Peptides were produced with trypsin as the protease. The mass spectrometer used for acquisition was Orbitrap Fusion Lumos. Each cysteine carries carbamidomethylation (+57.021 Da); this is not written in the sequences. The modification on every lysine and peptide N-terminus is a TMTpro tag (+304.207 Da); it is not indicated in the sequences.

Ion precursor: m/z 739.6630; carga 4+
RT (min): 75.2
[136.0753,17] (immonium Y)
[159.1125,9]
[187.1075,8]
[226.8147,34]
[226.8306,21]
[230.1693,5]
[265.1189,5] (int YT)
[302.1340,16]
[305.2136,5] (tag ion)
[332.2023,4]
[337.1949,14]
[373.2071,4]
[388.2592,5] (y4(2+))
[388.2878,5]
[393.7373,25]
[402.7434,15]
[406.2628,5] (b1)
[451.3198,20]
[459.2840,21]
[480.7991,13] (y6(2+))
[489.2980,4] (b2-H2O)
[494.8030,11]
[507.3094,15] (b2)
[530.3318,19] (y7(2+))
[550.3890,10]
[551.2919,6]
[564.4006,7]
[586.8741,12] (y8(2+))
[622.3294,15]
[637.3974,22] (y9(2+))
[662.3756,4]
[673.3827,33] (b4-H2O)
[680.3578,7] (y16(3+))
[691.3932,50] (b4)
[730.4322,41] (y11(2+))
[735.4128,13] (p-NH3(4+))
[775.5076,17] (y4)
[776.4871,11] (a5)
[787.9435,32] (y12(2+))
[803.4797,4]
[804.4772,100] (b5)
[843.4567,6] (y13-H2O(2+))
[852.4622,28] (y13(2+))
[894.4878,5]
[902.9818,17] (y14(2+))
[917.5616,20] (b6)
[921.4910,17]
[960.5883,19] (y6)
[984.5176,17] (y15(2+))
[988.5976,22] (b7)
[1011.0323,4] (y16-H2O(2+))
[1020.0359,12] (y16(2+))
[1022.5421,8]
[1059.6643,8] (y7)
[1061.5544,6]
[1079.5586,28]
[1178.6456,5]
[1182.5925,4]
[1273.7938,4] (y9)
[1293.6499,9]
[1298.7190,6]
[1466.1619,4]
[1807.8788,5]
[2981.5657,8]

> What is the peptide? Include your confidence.
  TTPSIIAYTQ(+0.98)DGETLVGQPAKR, probability 99%

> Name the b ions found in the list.
b1, b2, b4, b5, b6 and b7.

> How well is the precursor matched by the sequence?
Against the calculated m/z of 739.6625, the error is +0.6 ppm.